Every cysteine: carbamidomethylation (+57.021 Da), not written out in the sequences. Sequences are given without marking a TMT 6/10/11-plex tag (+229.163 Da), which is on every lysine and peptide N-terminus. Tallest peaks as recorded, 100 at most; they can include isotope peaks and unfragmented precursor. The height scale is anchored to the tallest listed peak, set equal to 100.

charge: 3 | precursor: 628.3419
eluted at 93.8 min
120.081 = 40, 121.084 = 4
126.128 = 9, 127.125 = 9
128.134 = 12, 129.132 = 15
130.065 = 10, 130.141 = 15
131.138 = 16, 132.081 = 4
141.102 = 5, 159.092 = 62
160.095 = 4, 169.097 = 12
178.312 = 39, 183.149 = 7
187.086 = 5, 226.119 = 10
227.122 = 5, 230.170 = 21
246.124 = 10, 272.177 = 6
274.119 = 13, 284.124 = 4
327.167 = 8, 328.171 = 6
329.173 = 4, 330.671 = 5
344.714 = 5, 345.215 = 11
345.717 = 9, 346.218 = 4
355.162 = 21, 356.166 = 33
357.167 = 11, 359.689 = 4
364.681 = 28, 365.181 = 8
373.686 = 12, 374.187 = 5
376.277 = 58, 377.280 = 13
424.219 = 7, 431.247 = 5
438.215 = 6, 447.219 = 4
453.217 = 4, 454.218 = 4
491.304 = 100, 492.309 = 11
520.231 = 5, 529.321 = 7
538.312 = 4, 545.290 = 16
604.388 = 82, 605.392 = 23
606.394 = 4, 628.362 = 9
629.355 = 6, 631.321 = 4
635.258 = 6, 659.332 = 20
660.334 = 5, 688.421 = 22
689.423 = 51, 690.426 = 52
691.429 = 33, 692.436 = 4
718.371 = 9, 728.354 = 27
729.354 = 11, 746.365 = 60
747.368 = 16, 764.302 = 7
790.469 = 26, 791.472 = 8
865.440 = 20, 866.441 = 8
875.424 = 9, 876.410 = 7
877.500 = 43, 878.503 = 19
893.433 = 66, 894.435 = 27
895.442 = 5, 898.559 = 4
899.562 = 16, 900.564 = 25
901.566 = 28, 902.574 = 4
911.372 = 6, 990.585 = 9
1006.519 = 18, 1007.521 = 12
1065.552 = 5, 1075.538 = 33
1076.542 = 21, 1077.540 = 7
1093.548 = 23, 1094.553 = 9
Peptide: NSNNSFISWIDK
Confidence: near certain, 99%
Molecular formula: C79[13C]8H133N19[15N]2O25
Explained intensity: 64%
Order not shown by the fragments: N1-S2
Assigned peaks: immonium F at 120.081, immonium F 13C at 121.084, reporter ion at 126.128, reporter ion at 127.125, reporter ion at 128.134, reporter ion at 129.132, reporter ion at 130.141, reporter ion at 131.138, immonium W at 159.092, immonium W 13C at 160.095, cleaved tag at 230.170, internal SW-28 at 246.124, internal SW at 274.119, y(1) at 376.277, y(1) 13C at 377.280, b(2) at 431.247, y(2) at 491.304, y(2) 13C at 492.309, b(3) at 545.290, y(3) at 604.388, y(3) 13C at 605.392, y(3) 13C2 at 606.394, b(4) at 659.332, b(4) 13C at 660.334, y(10)-17^2 at 718.371, b(5)-18 at 728.354, b(5)-18 13C at 729.354, b(5) at 746.365, b(5) 13C at 747.368, y(4) at 790.469, y(4) 13C at 791.472, a(6) at 865.440, a(6) 13C at 866.441, b(6)-18 at 875.424, b(6)-17 at 876.410, y(5) at 877.500, y(5) 13C at 878.503, b(6) at 893.433, b(6) 13C at 894.435, b(6) 13C2 at 895.442, y(6) at 990.585, b(7) at 1006.519, b(7) 13C at 1007.521, a(8) at 1065.552, b(8)-18 at 1075.538, b(8)-18 13C at 1076.542, b(8)-18 13C2 at 1077.540, b(8) at 1093.548, b(8) 13C at 1094.553

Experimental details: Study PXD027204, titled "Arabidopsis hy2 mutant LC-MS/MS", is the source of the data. Origin (species): Arabidopsis thaliana. Sample conditions: strain: Col-4; material: seedlings; genotype: wild type; medium: half-strength Murashige and Skoog, 1% sucrose, agar; fraction: 5. Enzymatic digestion was performed using trypsin. MS2 spectra: HCD, acquired on Orbitrap Fusion Lumos.